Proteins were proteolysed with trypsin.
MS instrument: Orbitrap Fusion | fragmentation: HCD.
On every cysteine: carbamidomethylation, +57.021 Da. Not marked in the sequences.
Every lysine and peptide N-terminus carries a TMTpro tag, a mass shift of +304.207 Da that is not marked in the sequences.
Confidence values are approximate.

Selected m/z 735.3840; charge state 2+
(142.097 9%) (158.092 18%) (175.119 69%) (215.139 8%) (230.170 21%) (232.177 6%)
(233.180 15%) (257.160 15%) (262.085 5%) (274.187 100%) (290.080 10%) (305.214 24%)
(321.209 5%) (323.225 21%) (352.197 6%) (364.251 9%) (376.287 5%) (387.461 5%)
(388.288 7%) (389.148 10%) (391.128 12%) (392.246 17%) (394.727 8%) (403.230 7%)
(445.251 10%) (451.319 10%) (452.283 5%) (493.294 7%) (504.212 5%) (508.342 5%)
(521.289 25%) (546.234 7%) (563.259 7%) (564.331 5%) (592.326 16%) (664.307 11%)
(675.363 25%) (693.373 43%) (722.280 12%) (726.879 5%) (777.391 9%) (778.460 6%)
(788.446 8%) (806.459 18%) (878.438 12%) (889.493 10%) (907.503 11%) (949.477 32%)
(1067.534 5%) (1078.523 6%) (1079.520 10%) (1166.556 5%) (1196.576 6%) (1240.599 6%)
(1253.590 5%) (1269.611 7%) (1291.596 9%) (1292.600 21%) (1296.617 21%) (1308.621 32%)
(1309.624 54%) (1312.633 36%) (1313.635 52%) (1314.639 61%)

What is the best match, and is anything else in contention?
SEATLTCEVR
Confidence in the match: 0.99

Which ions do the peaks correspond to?
y1-NH3+ at 158.092; y1+ at 175.119; internal-TL at 215.139; y2-NH3+ at 257.160; internal-TC at 262.085; y2+ at 274.187; internal-CE at 290.080; whole tag at 305.214; a1+ at 364.251; internal-CEV at 389.148; internal-TCE at 391.128; b1+ at 392.246; y3+ at 403.230; a2+ at 493.294; internal-LTCE at 504.212; b2+ at 521.289; y4-NH3+ at 546.234; y4+ at 563.259; a3+ at 564.331; b3+ at 592.326; y5+ at 664.307; b4-H2O+ at 675.363; b4+ at 693.373; y6+ at 777.391; a5+ at 778.460; b5-H2O+ at 788.446; b5+ at 806.459; y7+ at 878.438; b6-H2O+ at 889.493; b6+ at 907.503; y8+ at 949.477; b7+ at 1067.534; y9+ at 1078.523; b8+ at 1196.576

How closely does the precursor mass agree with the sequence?
Theoretical m/z = 735.3831, thus error = +1.2 ppm.

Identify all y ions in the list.
y1, y2, y3, y4, y5, y6, y7, y8 and y9.

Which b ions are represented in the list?
b1, b2, b3, b4, b5, b6, b7 and b8.